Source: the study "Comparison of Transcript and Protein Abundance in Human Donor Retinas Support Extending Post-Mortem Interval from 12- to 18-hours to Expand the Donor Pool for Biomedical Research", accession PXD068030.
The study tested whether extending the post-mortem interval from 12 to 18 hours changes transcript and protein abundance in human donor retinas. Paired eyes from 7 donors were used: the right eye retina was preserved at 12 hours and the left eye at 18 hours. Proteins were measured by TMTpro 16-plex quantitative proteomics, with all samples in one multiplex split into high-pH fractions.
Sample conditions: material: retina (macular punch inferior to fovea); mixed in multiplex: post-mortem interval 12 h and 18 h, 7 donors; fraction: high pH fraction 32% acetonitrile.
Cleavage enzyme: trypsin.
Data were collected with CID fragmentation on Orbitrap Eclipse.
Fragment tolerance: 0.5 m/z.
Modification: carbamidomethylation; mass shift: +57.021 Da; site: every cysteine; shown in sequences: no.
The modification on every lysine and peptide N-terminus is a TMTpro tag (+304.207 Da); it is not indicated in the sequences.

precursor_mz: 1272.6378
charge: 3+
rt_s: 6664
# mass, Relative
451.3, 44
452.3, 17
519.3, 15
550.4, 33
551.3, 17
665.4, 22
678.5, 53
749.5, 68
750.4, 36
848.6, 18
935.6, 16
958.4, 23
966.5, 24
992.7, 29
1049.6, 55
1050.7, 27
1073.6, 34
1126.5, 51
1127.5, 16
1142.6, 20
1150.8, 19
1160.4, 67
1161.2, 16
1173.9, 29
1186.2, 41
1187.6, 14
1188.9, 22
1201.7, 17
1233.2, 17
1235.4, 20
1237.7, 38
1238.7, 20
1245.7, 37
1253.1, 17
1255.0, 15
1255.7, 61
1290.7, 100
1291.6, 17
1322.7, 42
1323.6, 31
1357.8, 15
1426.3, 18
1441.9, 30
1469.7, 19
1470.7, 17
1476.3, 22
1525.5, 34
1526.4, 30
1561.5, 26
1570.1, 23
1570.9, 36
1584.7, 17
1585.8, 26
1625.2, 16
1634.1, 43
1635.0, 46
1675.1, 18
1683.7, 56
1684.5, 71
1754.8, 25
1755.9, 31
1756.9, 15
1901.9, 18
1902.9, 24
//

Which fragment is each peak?
y5+ 749.5
b29++ 1683.7
y9+ 1049.6
y4+ 678.5
b7+ 1126.5
y1+ 451.3
b28++ 1634.1
b9+ 1322.7
y11+ 1237.7
y5+ M+1 750.4
b25-H2O++ 1525.5
y2+ 550.4
b9+ M+1 1323.6
b13+ M+1 1755.9
y8+ 992.7
y20++ 1173.9
y9+ M+1 1050.7
b13+ 1754.8
b14+ M+1 1902.9
b6+ 966.5
b26++ 1570.1
y16++ 958.4
b3+ 665.4
y11+ M+1 1238.7
b10+ 1469.7
y10+ 1150.8
b14+ 1901.9
y6+ 848.6
b11+ 1584.7
b10+ M+1 1470.7
b7+ M+1 1127.5
y7+ 935.6

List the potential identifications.
FNVGEDCPVFDGLFEFCQLSTGGSVAGAVK, probability 0.99

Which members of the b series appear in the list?
b3, b6, b7, b9, b10, b11, b13, b14, b26, b28 and b29.

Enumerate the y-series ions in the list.
y1, y2, y4, y5, y6, y7, y8, y9, y10, y11, y16 and y20.

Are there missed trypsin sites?
None.

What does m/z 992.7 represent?
m/z 992.7 represents y8+, namely the last 8 residues (GSVAGAVK), charge 1+.